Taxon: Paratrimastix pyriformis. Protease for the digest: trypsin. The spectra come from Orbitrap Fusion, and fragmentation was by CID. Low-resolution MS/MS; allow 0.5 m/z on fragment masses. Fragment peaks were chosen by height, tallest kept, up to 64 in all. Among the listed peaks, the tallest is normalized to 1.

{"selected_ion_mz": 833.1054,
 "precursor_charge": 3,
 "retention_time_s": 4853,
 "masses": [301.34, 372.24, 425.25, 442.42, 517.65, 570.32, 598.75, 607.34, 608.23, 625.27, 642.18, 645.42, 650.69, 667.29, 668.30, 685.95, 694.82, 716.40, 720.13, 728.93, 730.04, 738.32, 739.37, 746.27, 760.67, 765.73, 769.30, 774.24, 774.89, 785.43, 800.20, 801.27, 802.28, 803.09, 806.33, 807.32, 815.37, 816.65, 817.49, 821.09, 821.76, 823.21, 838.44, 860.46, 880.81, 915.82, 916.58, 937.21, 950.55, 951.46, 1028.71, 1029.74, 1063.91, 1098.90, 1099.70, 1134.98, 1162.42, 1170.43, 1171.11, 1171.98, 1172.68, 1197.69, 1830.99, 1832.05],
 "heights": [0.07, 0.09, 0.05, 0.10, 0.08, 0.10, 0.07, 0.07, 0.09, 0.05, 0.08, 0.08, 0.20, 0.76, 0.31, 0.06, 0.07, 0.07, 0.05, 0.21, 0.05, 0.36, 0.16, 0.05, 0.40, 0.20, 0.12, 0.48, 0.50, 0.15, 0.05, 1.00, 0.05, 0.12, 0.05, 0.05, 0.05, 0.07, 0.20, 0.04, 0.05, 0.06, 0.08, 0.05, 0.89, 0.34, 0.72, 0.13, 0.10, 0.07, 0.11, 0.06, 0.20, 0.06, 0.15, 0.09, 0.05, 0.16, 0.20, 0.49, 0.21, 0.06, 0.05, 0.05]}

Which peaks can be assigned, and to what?
* 442.42 = y4
* 570.32 = y6 +GA
* 667.29 = y7 +P
* 738.32 = y8 +A
* 950.55 = y10 +IV
* 1197.69 = y12 +SC(cam)
* 937.21 = y18^2
* 1063.91 = y20^2 +PR
* 1098.90 = y21^2 +A
* 301.34 = b1 +(tmt)-A
* 372.24 = b2 +A
* 625.27 = b4 +PR
* 650.69 = b10^2
* 694.82 = b11^2 +S
* 774.24 = b12^2 +C(cam)
* 880.81 = b14^2 +IV
* 1830.99 = b15 +A
* 915.82 = b15^2
* 1028.71 = b18^2 +PGA
* 1162.42 = b21^2 +PVA
* 425.25 = y4-17
* 608.23 = b4-17
* 765.73 = b12-18^2 or b12-17^2
* 668.30 = y7 iso1
* 739.37 = y8 iso1
* 951.46 = y10 iso1
* 1832.05 = b15 iso1

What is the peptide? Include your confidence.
{"(tmt)-AAPRPPC(cam)YASSC(cam)IVAPGAPVAR": "firm, 99%"}